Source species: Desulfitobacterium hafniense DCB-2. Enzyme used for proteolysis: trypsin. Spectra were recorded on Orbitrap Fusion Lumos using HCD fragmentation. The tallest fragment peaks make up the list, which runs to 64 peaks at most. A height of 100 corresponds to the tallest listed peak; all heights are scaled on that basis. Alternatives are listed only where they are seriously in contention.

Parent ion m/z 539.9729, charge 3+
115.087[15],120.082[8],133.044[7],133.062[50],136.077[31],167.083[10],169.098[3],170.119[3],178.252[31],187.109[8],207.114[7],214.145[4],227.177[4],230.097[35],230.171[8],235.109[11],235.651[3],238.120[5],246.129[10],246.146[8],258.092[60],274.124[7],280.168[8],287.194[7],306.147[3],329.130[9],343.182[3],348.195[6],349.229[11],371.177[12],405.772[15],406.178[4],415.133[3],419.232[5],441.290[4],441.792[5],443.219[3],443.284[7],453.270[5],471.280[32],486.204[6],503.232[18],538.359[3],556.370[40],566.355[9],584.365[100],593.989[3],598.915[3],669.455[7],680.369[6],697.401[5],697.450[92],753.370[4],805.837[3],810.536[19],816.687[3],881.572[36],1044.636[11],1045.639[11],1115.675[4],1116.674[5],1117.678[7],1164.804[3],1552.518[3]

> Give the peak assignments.
b4 at 584.365 | b5 at 697.450 | PC[Carbamidomethyl] internal at 258.092 | y1 at 133.062 | a4 at 556.370 | b7 at 881.572 | PC[Carbamidomethyl]-28 internal at 230.097 | b3 at 471.280 | immonium Y at 136.077 | b6 at 810.536 | y4 at 503.232 | PC[Carbamidomethyl]I internal at 371.177 | b8 13C at 1045.639 | AY internal at 235.109 | b8 at 1044.636 | C[Carbamidomethyl]I-28 internal at 246.129 | APC[Carbamidomethyl] internal at 329.130 | b4-18 at 566.355 | y2 at 246.146 | intact tag at 230.171 | immonium C(cam) at 133.044 | C[Carbamidomethyl]I internal at 274.124 | b1 at 287.194 | a5 at 669.455 | a3 at 443.284 | AY-28 internal at 207.114 | IAY internal at 348.195 | y4-17 at 486.204 | IAYA internal at 419.232 | b3-18 at 453.270 | b9 13C at 1116.674 | y3 at 406.178 | b9 at 1115.675 | II internal at 227.177 | AP internal at 169.098 | AYA internal at 306.147

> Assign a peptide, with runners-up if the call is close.
[TMT6plex]-GPSIIIAYAPC[Carbamidomethyl]IN (0.99)